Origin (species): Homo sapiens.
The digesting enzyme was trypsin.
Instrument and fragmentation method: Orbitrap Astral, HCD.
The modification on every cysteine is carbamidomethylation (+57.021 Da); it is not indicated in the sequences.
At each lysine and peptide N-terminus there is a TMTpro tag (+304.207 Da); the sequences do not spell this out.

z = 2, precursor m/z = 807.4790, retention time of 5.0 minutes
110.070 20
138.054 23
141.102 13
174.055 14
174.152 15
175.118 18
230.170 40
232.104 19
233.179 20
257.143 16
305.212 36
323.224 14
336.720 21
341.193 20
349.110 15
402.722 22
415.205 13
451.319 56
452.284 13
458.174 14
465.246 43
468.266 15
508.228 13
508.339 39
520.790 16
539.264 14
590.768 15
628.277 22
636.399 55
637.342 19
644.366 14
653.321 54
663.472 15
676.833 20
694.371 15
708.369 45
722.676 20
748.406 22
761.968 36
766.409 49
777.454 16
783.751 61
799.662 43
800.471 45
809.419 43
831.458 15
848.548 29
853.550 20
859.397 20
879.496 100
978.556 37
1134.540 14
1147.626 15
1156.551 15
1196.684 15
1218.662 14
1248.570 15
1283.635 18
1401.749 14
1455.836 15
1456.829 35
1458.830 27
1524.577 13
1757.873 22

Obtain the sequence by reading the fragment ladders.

Precursor: m/z 807.4790; charge: 2+; neutral mass: 1612.943 Da.

Series: y; read from: C-terminus; start: water plus a proton (19.018):
y1 451.319: +432.301 = K(+304.21)
y2 508.339: +57.020 = G
y3 636.399: +128.060 = Q
y5 848.548: +212.149 = possibly L/I + V (order not shown)
Last y ion to whole peptide (MH+): 765.40 = a gap, left open

b series, N-terminal residue first, counted from a proton (1.007):
b1 465.246: +464.239 = C(+57.02) with the terminal +304.21
b3 653.321: +188.075 = possibly G + M, or S + T (order not shown)
b4 766.409: +113.088 = L/I
b5 879.496: +113.087 = L/I
b6 978.556: +99.060 = V
Between the last b ion and the whole peptide (MH+ - H2O): 617.38 = a gap, left open

That gives C[gap 188.075]LLVQGK; these steps do not settle the rest. Mass does not tell L from I, so L stands for either.

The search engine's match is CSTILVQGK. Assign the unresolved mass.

Gap 188.075 -> ST (188.080)
Calculated mass 1612.947 Da; observed 1612.943 Da.

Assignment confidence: 99%
Ion assignments:
m/z 879.496: b5
m/z 451.319: y1
m/z 636.399: y3
m/z 653.321: b3
m/z 766.409: b4
m/z 465.246: b1
m/z 508.339: y2
m/z 978.556: b6
m/z 305.212: intact tag
m/z 848.548: y5
m/z 748.406: b4-H2O